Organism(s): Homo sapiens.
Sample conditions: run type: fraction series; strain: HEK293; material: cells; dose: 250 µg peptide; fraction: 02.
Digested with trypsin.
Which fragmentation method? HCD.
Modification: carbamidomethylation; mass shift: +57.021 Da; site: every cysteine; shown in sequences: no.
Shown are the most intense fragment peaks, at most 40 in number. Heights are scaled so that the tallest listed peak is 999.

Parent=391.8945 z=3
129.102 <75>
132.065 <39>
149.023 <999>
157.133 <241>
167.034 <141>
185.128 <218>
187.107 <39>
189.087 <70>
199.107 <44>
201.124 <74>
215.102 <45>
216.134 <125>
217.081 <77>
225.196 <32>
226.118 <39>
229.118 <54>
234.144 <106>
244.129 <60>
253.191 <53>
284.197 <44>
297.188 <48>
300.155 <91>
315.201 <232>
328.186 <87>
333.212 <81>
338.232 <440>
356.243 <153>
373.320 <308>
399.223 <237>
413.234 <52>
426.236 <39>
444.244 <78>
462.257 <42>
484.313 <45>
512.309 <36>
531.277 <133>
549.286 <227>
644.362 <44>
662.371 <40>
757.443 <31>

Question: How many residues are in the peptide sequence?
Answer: A total of 11 residues.

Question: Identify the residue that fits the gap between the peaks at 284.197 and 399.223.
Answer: Observed 115.026, residue mass 115.027, matched to aspartate (D).

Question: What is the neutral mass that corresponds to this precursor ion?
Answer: That works out to 1172.662 Da: (m/z − 1.00728) × 3.

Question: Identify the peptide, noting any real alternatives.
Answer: {"ALVDILSEVSK": "confident"}

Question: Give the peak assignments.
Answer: 129.10 y1-H2O, 157.13 a2, 185.13 b2, 216.13 y2-H2O, 234.14 y2, 284.20 b3, 315.20 y3-H2O, 328.19 int LVD, 333.21 y3, 399.22 b4, 444.24 y4-H2O, 462.26 y4, 484.31 a5, 512.31 b5, 531.28 y5-H2O, 549.29 y5, 644.36 y6-H2O, 662.37 y6, 757.44 y7-H2O

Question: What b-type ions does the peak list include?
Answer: b2, b3, b4 and b5.